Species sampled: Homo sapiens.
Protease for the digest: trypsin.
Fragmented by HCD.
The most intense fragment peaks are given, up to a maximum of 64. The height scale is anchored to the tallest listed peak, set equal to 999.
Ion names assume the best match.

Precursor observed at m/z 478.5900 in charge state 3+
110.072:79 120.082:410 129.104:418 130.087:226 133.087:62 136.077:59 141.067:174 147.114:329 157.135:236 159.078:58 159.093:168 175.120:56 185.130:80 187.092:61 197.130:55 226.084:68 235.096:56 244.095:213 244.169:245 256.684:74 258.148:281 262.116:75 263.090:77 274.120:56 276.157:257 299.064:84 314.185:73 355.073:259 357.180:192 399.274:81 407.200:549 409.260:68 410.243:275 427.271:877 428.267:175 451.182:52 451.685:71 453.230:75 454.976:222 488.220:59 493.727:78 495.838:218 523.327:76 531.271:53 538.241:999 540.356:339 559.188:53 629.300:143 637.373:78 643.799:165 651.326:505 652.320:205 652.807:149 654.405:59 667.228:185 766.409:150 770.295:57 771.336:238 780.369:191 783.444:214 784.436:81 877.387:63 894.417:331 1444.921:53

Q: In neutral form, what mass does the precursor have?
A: Neutral mass = 3 × (m/z − 1.00728) = 1432.748 Da.

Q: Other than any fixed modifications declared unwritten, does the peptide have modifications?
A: No, there is none to report.

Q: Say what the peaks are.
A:
ion	m/z
y1-H2O	129.104
y1-NH3	130.087
y1	147.114
NE-H2O internal	226.084
MM-CO internal	235.096
NE internal	244.095
y2-H2O	258.148
MM internal	263.090
y2	276.157
b3	314.185
INE internal	357.180
a4	399.274
y3	407.200
b4-H2O	409.260
b4-NH3	410.243
b4	427.271
NELM internal	488.220
b5-NH3	523.327
y4	538.241
b5	540.356
b6-NH3	637.373
y5	651.326
b6	654.405
y6	780.369
b7	783.444
y7-NH3	877.387
y7	894.417

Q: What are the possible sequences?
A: KANLINELMMEK
Probability: 0.99

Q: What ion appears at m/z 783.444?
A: The peak at m/z 783.444 comes from b7, that is, the first 7 residues (KANLINE), charge 1+.

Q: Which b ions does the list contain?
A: b3, b4, b5, b6 and b7.